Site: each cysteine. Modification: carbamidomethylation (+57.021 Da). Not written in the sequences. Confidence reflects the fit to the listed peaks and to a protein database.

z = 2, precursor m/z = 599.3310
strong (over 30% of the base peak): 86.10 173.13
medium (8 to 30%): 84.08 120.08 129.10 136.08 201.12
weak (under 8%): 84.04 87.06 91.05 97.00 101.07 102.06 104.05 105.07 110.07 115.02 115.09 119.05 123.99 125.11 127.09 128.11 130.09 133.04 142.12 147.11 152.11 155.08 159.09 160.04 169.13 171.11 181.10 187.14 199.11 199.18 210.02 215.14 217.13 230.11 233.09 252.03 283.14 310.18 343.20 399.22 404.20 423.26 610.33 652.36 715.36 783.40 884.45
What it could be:
#1 SILTMTQLYK 99%
Modifications: none | Theoretical neutral mass: 1196.6475 Da | Precursor mass error: -0.0 ppm | Explained intensity: 74% | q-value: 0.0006 | Source protein: Symplekin (sympk, Q7ZYV9) | Protein positions: 119-128 | Observed mass: 1196.647 Da | Residues the ladder does not order: S1-I2, T6-Q7
Interpreted peaks: 84.04: imm(Q-NH3); 84.08: imm(K-NH3); 86.10: imm(L/I); 101.07: imm(Q); 104.05: imm(M); 129.10: y1-H2O; 130.09: y1-NH3; 136.08: imm(Y); 147.11: y1; 173.13: a2; 187.14: internal LT-CO; 201.12: b2; 215.14: internal LT; 230.11: internal TQ; 233.09: internal TM; 310.18: y2; 343.20: internal TQL; 423.26: y3; 652.36: y5; 783.40: y6; 884.45: y7

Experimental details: The sample was prepared from Xenopus laevis. Formaldehyde cross-linked oocyte lysate, Sephacryl S400 size-exclusion, immunoprecipitation of void fractions, tryptic digestion, C18 Sep-Pak desalting; 90 min reversed-phase C18 gradient on Agilent 1200 HPLC with Q Exactive Plus. Recorded for this sample: material: oocyte lysate, cross-linked, size-exclusion void-volume fractions; time: stage II oocyte. Enzyme used for proteolysis: trypsin.